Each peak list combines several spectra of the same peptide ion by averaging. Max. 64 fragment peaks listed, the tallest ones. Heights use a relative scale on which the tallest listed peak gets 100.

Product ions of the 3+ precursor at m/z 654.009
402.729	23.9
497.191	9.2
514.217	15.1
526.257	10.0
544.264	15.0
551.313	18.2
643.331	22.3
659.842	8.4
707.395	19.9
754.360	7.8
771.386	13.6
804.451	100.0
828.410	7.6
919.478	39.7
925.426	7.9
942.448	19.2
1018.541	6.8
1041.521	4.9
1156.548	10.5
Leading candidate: LGSNTAVQGNVDPGVLFGSK 0.90
Modifications: none | Cleavages seen: 9 of 19 | Order not shown by the fragments: L1-A6, G14-V15, L16-K20
Explained peaks: 551.313 (y5) | 707.395 (y7) | 804.451 (y8) | 402.729 (y8^2) | 919.478 (y9) | 1018.541 (y10) | 544.264 (b6) | 643.331 (b7) | 771.386 (b8) | 828.410 (b9) | 942.448 (b10) | 1041.521 (b11) | 1156.548 (b12) | 526.257 (b6-18) | 754.360 (b8-17) | 925.426 (b10-17)

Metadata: Origin (species): Zea mays. Method used for fragmentation: CID.